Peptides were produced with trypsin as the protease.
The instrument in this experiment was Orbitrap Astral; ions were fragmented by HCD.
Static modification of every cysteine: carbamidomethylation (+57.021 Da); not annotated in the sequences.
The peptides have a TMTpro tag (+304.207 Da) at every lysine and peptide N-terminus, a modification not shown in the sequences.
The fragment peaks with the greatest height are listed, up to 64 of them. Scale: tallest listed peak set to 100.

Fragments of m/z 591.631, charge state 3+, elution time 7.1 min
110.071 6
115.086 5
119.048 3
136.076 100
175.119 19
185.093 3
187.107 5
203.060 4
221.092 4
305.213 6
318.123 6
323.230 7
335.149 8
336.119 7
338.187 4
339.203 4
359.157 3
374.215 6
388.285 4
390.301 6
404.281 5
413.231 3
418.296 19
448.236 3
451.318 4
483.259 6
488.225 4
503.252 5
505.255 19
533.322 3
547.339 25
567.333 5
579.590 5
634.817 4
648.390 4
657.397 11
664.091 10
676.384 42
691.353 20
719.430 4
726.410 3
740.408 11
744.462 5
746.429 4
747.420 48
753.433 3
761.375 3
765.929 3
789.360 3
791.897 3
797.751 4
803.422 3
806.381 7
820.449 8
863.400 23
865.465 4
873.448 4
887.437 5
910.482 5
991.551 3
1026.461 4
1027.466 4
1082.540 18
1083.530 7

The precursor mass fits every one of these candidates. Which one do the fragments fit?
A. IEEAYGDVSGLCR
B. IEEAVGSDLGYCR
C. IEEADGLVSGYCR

Option A. The matched b and y ions number 14 for A, 7 for B and 7 for C.

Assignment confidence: secure, 99%
Peak identities:
Imm-Y	136.076
y1	175.119
int(VS)	187.107
int(YG)	221.092
tag ion	305.213
y2-NH3	318.123
y2	335.149
int(YGD)	336.119
int(GDVS)	359.157
a1	390.301
b1	418.296
y3	448.236
y4-NH3	488.225
y4	505.255
b2	547.339
a3	648.390
b3	676.384
y6	691.353
a4	719.430
b4	747.420
y7-NH3	789.360
y7	806.381
y8	863.400
b5	910.482
y9	1026.461
y9 M+1	1027.466
b7	1082.540